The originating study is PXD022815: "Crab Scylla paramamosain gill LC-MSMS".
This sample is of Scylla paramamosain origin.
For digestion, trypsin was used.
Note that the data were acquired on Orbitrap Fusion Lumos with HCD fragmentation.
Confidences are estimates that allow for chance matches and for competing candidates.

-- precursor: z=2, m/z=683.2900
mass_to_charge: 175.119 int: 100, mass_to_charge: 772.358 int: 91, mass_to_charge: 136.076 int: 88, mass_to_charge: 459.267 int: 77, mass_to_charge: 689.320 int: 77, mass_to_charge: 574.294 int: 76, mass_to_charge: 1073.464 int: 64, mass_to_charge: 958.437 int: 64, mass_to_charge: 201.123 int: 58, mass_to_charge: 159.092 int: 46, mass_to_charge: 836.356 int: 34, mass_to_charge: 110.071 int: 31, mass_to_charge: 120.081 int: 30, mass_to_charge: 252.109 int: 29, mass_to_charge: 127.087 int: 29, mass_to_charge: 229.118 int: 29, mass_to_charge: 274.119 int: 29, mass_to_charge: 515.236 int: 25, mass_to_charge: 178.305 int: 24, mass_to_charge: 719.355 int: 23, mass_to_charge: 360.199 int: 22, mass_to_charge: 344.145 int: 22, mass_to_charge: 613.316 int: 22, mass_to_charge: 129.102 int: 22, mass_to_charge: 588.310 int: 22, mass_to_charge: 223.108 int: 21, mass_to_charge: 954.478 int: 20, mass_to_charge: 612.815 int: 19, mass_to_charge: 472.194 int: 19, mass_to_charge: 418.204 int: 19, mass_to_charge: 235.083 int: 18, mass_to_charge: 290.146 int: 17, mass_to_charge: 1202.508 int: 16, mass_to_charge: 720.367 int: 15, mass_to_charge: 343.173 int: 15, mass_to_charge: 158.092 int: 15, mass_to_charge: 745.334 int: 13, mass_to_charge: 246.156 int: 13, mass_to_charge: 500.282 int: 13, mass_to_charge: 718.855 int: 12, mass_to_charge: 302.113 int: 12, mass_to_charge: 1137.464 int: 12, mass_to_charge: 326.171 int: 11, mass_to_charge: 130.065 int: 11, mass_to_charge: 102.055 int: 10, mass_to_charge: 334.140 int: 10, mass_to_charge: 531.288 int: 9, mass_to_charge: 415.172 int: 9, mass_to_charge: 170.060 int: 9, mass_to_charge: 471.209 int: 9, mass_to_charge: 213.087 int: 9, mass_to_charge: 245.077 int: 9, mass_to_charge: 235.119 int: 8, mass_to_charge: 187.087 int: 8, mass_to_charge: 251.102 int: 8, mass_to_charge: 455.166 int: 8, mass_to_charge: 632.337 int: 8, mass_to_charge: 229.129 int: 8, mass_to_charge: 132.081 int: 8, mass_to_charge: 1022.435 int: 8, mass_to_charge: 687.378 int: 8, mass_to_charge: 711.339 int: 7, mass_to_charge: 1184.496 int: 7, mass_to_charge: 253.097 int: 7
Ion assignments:
175.119,y1 +R
246.156,y2 +A
360.199,y3 +N
459.267,y4 +V
574.294,y5 +D
689.320,y6 +D
836.356,y7 +M[Oxidation]
1022.435,y8 +W
1137.464,y9 +D
229.118,b2 +VE
344.145,b3 +D
158.092,y1-NH3
229.129,y2-NH3
343.173,y3-NH3
772.358,y7-CH4SO
958.437,y8-CH4SO
1073.464,y9-CH4SO
1202.508,y10-CH4SO
201.123,a2
102.055,imm. E
159.092,imm. W
Proposed peptides:
  VEDWM[Oxidation]DDVNAR, 0.99
Monoisotopic mass: 1364.5667 Da | Matched intensity: 54% | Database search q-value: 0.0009 | Protein match: Pyruvate kinase (O3P69_019659, A0AAW0SXD5) | Protein positions: 463-473 | Protein's organism: Scylla paramamosain